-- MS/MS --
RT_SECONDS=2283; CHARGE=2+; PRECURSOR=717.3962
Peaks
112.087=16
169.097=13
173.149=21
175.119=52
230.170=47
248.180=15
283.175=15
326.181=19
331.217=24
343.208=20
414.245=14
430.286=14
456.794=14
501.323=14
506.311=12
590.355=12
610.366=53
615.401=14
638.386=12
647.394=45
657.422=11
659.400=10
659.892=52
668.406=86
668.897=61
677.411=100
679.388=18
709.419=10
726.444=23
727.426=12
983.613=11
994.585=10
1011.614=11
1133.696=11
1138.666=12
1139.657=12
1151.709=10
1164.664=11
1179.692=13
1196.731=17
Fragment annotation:
112.087  R-NH3 immonium
175.119  y1
230.170  whole tag
326.181  y3-NH3
331.217  b1
343.208  y3
414.245  y4
430.286  b2
501.323  b3
610.366  y6
657.422  b4
668.406  prec-H3PO4 2+
679.388  y7-H3PO4
726.444  b5-H3PO4
Peptide: [+229.1629]-TVARS[+79.9663]PVAPAR
Assignment confidence: 99%
Modifications: a TMT 6/10/11-plex tag on the N-terminus and phosphorylation on S5
Formula: C56[13C]4H106N18[15N]O19P
Precursor error: +1.7 ppm
Explained intensity: 43%
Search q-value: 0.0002
Protein match: Transcription factor MafG (MAFG, O15525)
Organism: Homo sapiens
Neutral mass: 1432.778 Da
Residues whose order the peaks leave open: P6-V7, P9-A10

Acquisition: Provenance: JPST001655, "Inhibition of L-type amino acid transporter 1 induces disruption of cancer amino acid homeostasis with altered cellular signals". Source species: Homo sapiens. Sample details: material: biliary tract cancer cells; strain: KKU-100; time: 15 min; extract: Fe(III)-IMAC phosphopeptide enrichment. Digestion enzyme: trypsin. These spectra were measured on Q Exactive.